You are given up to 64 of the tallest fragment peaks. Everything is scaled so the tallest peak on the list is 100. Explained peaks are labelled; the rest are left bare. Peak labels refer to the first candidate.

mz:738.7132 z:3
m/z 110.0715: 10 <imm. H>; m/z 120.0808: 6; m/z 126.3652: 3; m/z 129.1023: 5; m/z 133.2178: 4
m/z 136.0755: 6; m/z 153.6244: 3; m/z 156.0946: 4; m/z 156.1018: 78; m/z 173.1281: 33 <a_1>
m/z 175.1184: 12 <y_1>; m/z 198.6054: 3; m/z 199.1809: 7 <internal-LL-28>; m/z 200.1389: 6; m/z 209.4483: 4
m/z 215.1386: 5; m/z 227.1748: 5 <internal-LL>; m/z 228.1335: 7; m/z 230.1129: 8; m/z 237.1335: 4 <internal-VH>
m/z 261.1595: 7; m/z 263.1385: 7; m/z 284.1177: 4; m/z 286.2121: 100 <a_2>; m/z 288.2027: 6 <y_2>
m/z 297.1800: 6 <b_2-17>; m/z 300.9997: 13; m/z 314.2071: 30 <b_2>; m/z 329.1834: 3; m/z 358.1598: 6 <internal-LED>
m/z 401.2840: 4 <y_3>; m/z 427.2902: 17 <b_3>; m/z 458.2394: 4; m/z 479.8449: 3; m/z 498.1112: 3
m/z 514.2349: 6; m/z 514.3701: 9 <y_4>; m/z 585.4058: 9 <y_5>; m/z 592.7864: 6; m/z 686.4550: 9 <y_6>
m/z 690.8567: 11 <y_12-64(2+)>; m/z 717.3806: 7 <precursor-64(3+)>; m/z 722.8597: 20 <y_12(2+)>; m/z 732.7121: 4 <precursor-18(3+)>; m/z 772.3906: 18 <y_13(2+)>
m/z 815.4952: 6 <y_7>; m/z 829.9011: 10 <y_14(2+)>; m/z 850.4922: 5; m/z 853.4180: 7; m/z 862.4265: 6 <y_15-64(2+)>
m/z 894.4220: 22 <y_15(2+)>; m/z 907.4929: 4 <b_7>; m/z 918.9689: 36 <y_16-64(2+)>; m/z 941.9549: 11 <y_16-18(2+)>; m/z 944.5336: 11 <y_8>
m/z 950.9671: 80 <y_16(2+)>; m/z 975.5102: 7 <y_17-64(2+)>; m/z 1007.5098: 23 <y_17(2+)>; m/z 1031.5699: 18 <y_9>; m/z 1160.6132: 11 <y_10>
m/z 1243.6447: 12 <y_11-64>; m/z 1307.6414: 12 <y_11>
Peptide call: K[Lactyl]LLEDVHM[Oxidation]ESEETALLLR 90%
Molecular formula: C95H160N24O34S
Theoretical neutral mass: 2213.1249 Da
Explained intensity: 74%
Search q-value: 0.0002
From protein: Paramyosin (LOC113214604, A0A9C6XB10)
Position in protein: 73-90

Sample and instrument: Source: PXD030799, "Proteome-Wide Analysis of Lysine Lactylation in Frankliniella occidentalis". Species of origin: Frankliniella sp. BIOUG14947-G11. Experimental condition: material: whole insect; extract: anti-lactyllysine immunoaffinity enrichment. Protease used: trypsin. The spectra come from Q Exactive HF, and fragmentation was by HCD.